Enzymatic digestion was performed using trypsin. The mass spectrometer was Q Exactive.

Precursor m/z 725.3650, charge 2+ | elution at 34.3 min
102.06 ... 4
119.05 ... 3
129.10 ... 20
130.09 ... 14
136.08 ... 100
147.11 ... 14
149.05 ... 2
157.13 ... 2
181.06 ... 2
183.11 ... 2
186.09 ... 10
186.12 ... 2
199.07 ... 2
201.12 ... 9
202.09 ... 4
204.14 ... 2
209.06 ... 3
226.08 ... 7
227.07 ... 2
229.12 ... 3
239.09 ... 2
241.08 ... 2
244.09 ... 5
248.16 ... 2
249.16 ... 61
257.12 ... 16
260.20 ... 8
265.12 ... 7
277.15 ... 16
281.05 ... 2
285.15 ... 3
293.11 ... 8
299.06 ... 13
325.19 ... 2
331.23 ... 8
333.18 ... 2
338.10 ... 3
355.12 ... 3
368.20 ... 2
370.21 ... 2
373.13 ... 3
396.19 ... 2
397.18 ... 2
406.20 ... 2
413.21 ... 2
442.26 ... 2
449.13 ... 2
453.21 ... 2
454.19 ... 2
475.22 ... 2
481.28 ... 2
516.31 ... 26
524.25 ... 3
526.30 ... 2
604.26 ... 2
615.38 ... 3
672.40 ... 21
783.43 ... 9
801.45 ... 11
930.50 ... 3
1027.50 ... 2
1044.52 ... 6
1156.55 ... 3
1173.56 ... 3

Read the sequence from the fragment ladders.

Neutral precursor mass: 1448.715 Da, from m/z 725.3650 at charge 2+.

With water plus a proton (19.018) as the starting point, the y ladder from the C-terminus reads:
y1 147.11: +128.09 = K
y2 260.20: +113.09 = L/I
y3 331.23: +71.03 = A
y5 516.31: +185.08 = possibly A + N, or G + Q
y6 615.38: +99.07 = V
y7 672.40: +57.02 = G
y8 801.45: +129.05 = E
y9 930.50: +129.05 = E
y10 1044.52: +114.02 = N
y11 1173.56: +129.04 = E
Last y ion to MH+: 276.16 = possibly L/I + Y

b series from the N-terminal end, starting value H+ (1.007):
b2 277.15: +276.14 = possibly L/I + Y
b3 406.20: +129.05 = E

Reading, N- to C-terminus: [276.14]ENEEGV[185.08]ALK (unresolved stretches are given as masses). Leu and Ile weigh the same, so both are written L.

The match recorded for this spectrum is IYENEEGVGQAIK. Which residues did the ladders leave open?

IY weighs 276.147, for the gap of 276.14.
GQ weighs 185.080, for the gap of 185.08.
Calculated mass 1448.715 Da; observed 1448.715 Da.

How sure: confident, 99%
Peak annotations: {"147.11": "y1", "260.20": "y2", "331.23": "y3", "516.31": "y5", "615.38": "y6", "672.40": "y7", "801.45": "y8", "930.50": "y9", "1044.52": "y10", "1173.56": "y11", "277.15": "b2", "406.20": "b3", "129.10": "y1-H2O", "130.09": "y1-NH3", "442.26": "y4-NH3", "783.43": "y8-H2O", "1027.50": "y10-NH3", "1156.55": "y11-NH3", "249.16": "a2", "186.09": "int(GQ)", "226.08": "int(EN-H2O)", "244.09": "int(EN)", "257.12": "int(GQA)", "265.12": "int(YE-CO)", "285.15": "int(VGQ)", "293.11": "int(YE)", "355.12": "int(ENE-H2O)", "370.21": "int(GQAI)", "373.13": "int(ENE)", "102.06": "imm(E)", "136.08": "imm(Y)"}